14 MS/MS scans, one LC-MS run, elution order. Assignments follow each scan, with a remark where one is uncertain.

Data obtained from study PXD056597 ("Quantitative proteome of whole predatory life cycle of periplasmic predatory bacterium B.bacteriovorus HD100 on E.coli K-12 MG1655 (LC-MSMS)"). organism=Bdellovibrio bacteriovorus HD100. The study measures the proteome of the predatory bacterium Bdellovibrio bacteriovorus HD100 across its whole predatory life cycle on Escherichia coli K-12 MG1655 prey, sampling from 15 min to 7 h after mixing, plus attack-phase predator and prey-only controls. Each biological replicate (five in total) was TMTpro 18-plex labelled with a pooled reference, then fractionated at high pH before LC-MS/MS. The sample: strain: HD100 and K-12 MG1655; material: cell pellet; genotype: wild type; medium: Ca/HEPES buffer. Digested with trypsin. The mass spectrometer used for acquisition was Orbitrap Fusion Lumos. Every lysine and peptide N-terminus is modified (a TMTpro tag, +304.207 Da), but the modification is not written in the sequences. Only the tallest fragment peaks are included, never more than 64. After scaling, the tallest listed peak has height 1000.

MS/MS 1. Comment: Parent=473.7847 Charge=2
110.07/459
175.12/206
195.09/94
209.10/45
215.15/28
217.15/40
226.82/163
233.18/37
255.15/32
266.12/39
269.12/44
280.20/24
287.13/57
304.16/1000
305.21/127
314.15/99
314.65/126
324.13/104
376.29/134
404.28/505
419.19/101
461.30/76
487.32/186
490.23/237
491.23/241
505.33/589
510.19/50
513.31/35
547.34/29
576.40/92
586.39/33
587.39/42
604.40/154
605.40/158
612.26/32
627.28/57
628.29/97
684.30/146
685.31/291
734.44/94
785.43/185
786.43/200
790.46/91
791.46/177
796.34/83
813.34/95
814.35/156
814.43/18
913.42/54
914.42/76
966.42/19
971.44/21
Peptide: no reliable match
A peptide near this m/z would explain some peaks: VTVEGHADER (3+), giving 175.12 [y1] | 304.16 [y2] | 419.19 [y3] | 490.23 [y4] | 505.33 [b2] | 604.40 [b3] | 627.28 [y5] | 684.30 [y6] | 790.46 [b5] | 813.34 [y7]

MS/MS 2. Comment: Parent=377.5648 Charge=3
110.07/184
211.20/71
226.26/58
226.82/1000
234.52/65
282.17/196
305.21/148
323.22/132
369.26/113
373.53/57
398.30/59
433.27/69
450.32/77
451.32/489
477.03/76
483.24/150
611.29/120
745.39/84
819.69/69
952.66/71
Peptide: not identified

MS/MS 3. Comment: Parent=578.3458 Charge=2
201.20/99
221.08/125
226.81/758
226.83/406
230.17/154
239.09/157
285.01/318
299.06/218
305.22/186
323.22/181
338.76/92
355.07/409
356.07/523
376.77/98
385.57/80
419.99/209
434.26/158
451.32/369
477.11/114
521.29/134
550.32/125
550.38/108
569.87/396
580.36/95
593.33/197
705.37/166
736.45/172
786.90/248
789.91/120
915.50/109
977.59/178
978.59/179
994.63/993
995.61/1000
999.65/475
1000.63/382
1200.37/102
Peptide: unassigned

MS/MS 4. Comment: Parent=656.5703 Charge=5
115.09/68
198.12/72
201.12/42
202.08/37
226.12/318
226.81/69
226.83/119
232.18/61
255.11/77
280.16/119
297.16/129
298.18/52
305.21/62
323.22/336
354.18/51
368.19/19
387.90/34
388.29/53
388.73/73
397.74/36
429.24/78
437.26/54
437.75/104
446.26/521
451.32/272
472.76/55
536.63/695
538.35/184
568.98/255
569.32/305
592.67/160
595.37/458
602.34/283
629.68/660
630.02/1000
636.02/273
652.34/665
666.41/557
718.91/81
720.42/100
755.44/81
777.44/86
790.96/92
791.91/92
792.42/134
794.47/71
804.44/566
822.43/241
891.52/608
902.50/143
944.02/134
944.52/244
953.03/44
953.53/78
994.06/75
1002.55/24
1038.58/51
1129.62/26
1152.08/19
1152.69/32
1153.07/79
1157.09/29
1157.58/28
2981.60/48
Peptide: unidentified

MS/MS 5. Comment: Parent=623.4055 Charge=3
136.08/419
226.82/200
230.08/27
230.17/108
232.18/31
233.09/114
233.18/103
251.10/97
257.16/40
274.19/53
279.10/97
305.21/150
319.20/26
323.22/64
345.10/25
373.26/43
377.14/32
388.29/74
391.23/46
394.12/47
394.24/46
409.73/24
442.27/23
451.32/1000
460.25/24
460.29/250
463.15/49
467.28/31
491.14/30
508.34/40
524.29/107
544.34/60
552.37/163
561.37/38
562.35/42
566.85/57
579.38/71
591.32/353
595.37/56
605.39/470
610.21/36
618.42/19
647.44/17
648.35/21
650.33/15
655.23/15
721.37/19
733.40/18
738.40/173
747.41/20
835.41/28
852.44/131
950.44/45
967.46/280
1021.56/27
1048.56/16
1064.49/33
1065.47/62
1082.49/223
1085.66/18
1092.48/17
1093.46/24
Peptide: no confident match

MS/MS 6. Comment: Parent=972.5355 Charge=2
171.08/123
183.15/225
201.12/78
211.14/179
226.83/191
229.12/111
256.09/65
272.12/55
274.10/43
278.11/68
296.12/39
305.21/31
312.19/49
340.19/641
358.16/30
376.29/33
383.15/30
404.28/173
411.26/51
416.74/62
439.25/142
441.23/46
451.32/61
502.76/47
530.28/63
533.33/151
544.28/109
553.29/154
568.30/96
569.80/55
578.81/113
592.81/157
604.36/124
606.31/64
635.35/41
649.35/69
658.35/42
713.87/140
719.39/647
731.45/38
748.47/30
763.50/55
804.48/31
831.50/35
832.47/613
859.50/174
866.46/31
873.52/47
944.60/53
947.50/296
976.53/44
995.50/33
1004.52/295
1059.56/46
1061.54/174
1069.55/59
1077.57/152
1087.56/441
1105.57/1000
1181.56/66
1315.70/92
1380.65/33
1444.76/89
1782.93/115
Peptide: EGDFLEADAQLK 85%; else EGDLFEADAQLK 5%
The peaks leave doubt about the order of one residue pair.
What each peak is (first sequence): 305.21 [cleaved tag] | 451.32 [y1] | 606.31 [b3] | 763.50 [y4] | 866.46 [b5] | 995.50 [b6] | 1181.56 [b8] | 1380.65 [b10]

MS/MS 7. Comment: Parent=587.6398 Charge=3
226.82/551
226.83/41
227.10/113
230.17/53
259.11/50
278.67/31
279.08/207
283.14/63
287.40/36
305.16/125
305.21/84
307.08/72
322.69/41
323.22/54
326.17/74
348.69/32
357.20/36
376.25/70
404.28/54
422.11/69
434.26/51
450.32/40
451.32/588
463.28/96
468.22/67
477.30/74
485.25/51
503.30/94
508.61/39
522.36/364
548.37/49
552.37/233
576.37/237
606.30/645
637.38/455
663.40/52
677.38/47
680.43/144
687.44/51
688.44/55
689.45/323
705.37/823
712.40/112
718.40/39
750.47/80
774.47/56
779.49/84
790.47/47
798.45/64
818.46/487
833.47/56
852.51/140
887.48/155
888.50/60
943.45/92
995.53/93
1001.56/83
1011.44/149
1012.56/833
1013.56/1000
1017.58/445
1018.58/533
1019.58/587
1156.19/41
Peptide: none found
A peptide near this m/z would explain some peaks: ASLIYFR (2+), giving 463.28 [b2] | 485.25 [y3] | 576.37 [b3] | 689.45 [b4] | 798.45 [y6] | 852.51 [b5]

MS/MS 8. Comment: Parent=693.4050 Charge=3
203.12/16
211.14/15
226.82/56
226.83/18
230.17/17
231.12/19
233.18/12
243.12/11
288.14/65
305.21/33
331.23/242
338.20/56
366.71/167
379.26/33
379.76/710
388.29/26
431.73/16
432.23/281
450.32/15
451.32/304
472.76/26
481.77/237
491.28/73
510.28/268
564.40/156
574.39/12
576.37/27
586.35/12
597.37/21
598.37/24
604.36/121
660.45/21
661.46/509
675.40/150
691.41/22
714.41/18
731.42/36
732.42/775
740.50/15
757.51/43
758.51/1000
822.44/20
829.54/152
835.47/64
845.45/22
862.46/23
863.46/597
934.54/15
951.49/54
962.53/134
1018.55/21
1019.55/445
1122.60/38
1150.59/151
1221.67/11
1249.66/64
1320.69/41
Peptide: GEIAGMVGMVAPPLK 99%
What each peak is: 203.12 [int. MV-CO] | 211.14 [int. PL] | 231.12 [int. MV] | 288.14 [int. GMV] | 305.21 [cleaved tag] | 331.23 [y3++] | 379.76 [y4++] | 451.32 [y1] | 491.28 [b2] | 564.40 [y2] | 576.37 [a3] | 586.35 [b3-H2O] | 604.36 [b3] | 661.46 [y3] | 675.40 [b4] | 714.41 [b5-H2O] | 732.42 [b5] | 740.50 [y4-H2O] | 758.51 [y4] | 829.54 [y5] | 835.47 [a6] | 845.45 [b6-H2O] | 863.46 [b6] | 934.54 [a7] | 962.53 [b7] | 1019.55 [b8] | 1122.60 [a9] | 1150.59 [b9] | 1221.67 [a10] | 1249.66 [b10] | 1320.69 [b11]

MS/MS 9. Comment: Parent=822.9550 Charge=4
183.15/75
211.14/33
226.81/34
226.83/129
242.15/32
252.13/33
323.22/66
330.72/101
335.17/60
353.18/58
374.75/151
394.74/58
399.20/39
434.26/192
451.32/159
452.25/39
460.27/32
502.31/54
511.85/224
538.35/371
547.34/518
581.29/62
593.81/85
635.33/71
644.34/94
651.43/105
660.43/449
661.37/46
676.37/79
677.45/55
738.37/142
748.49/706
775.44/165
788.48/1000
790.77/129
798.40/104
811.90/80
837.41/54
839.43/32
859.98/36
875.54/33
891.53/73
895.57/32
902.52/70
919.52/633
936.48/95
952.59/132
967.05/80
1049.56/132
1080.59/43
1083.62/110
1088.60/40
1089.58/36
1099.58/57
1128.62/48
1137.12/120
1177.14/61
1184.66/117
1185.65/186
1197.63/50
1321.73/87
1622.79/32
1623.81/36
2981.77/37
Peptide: EIIQMPPGTVEAGQVIHTMGFPLSK 99%
What each peak is: 183.15 [int. PL-CO] | 211.14 [int. PL] | 242.15 [int. IQ] | 252.13 [int. PPG] | 353.18 [int. PPGT] | 374.75 [y4++] | 434.26 [b1] | 451.32 [y1] | 452.25 [int. PPGTV] | 538.35 [y2] | 547.34 [b2] | 581.29 [int. PPGTVE] | 651.43 [y3] | 660.43 [b3] | 661.37 [y9++] | 748.49 [y4] | 788.48 [b4] | 790.77 [y20+++] | 859.98 [y13++] | 891.53 [a5] | 919.52 [b5] | 952.59 [y6] | 1083.62 [y7] | 1088.60 [y18++] | 1137.12 [y19++] | 1184.66 [y8] | 1185.65 [y20++] | 1197.63 [b20++] | 1321.73 [y9]

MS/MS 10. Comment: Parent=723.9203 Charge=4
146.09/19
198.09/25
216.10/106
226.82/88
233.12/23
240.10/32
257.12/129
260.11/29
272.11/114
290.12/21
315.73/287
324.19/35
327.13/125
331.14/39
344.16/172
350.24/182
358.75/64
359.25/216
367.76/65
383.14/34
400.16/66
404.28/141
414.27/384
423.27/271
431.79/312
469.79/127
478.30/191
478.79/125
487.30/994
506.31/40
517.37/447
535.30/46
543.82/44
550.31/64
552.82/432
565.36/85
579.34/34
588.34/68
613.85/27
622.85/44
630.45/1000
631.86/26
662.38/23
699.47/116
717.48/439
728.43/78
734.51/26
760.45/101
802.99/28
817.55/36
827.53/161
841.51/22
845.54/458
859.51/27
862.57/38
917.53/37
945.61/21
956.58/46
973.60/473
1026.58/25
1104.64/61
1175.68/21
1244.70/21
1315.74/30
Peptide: SGTPLVEAIKNDFALYNK 90%
What each peak is: 550.31 [b3] | 565.36 [y2] | 728.43 [y3] | 760.45 [b5] | 802.99 [b10++] | 841.51 [y4] | 859.51 [b6] | 917.53 [b12++] | 1026.58 [b14++]

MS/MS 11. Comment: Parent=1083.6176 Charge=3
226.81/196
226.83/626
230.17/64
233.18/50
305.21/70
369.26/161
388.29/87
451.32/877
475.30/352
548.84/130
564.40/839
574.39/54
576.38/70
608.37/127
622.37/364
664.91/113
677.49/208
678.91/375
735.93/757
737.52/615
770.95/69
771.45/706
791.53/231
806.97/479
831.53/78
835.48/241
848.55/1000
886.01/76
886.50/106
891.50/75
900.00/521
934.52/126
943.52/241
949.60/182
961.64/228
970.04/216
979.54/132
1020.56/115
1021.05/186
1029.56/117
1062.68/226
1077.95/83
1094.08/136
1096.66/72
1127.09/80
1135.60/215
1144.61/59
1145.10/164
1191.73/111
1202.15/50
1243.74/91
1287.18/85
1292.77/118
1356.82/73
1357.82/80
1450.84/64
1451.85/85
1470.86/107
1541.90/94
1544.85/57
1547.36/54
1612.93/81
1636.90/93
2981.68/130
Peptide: KPDFFLNAAGESATETIGNIIK 99%
What each peak is: 305.21 [cleaved tag] | 369.26 [b1++] | 451.32 [y1] | 475.30 [b3++] | 548.84 [b4++] | 564.40 [y2] | 622.37 [b5++] | 677.49 [y3] | 678.91 [b6++] | 735.93 [b7++] | 737.52 [b1] | 771.45 [b8++] | 791.53 [y4] | 806.97 [b9++] | 831.53 [y5-NH3] | 835.48 [b10++] | 848.55 [y5] | 891.50 [b11-NH3++] | 900.00 [b11++] | 934.52 [b12-H2O++] | 943.52 [b12++] | 949.60 [b3] | 961.64 [y6] | 970.04 [b13-H2O++] | 1020.56 [b14-H2O++] | 1021.05 [b14-NH3++] | 1029.56 [b14++] | 1062.68 [y7] | 1077.95 [parent-NH3+++] | 1094.08 [b15++] | 1096.66 [b4] | 1135.60 [b16-H2O++] | 1144.61 [b16++] | 1191.73 [y8] | 1243.74 [b5] | 1292.77 [y9] | 1356.82 [b6] | 1357.82 [b6 isotope] | 1450.84 [y11] | 1451.85 [y11 isotope] | 1470.86 [b7] | 1541.90 [b8] | 1612.93 [b9] | 1636.90 [y13]

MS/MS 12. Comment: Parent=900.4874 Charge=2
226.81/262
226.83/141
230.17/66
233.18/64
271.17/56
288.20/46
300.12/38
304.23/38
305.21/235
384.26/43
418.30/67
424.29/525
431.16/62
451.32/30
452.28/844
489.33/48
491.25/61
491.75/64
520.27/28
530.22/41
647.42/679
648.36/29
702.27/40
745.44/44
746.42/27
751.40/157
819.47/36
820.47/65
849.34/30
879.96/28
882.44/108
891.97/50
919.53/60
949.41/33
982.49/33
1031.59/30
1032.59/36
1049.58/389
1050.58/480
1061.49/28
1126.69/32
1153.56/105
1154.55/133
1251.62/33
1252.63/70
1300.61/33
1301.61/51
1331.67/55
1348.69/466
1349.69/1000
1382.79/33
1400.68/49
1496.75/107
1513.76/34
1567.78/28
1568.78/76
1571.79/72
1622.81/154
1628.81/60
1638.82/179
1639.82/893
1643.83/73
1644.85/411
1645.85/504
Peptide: FPSDMVGDFVLLR 99%
What each peak is: 271.17 [y2-NH3] | 288.20 [y2] | 300.12 [int. PSD] | 305.21 [cleaved tag] | 384.26 [y3-NH3] | 424.29 [a1] | 431.16 [int. PSDM] | 452.28 [b1] | 530.22 [int. PSDMV] | 647.42 [y5] | 751.40 [b4] | 819.47 [y7] | 882.44 [b5] | 891.97 [parent-NH3++] | 1031.59 [y9-H2O] | 1032.59 [y9-H2O isotope] | 1049.58 [y9] | 1050.58 [y9 isotope] | 1153.56 [b8] | 1251.62 [y11] | 1300.61 [b9] | 1301.61 [b9 isotope] | 1331.67 [y12-NH3] | 1348.69 [y12]

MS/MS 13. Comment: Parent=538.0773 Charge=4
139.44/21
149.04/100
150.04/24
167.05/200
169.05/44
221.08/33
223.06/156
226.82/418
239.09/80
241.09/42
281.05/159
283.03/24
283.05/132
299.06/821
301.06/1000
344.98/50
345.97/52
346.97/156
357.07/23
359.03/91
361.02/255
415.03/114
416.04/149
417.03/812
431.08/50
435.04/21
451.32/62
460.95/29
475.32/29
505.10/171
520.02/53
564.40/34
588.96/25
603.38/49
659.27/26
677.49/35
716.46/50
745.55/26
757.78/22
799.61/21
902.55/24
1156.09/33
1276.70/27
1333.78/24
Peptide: GIAGIWLEEAQILK 90%
What each peak is: 451.32 [y1] | 475.32 [b2] | 564.40 [y2] | 603.38 [b4] | 677.49 [y3] | 716.46 [b5] | 902.55 [b6]

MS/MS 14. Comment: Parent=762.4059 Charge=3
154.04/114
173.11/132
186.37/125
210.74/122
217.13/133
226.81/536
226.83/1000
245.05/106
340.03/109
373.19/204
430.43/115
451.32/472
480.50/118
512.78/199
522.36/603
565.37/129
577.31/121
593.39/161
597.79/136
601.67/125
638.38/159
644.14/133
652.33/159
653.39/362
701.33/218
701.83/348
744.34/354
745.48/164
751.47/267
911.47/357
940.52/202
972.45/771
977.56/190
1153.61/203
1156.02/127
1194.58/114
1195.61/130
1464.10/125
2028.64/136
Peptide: no confident match